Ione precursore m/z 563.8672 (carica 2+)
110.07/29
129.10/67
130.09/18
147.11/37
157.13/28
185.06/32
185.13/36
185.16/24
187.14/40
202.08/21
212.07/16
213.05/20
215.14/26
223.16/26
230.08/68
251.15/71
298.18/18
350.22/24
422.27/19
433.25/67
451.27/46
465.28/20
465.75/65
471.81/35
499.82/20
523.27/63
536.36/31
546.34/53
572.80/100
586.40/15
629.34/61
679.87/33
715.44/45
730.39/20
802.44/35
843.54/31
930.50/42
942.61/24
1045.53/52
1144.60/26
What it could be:
#1 AIVKELGLRK (99%)
Modified residues: none; Molecular formula: C51H95N15O13; Precursor error: -3.1 ppm; Intensity explained: 24%; Bonds covered: 5 of 9; Organism: Bacteroides xylanisolvens; Residues the ladder does not order: A1-I2, L6-R9
Ion assignments:
129.10	y1-H2O
715.44	y6
147.11	y1
185.13	b2
471.81	y8++
843.54	y7
157.13	a2
942.61	y8
422.27	y7++
130.09	y1-NH3
586.40	y5

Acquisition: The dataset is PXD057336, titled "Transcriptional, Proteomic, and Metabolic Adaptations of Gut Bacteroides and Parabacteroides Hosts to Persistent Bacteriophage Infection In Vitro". For digestion, trypsin was used. These are HCD spectra acquired on Orbitrap Exploris 480.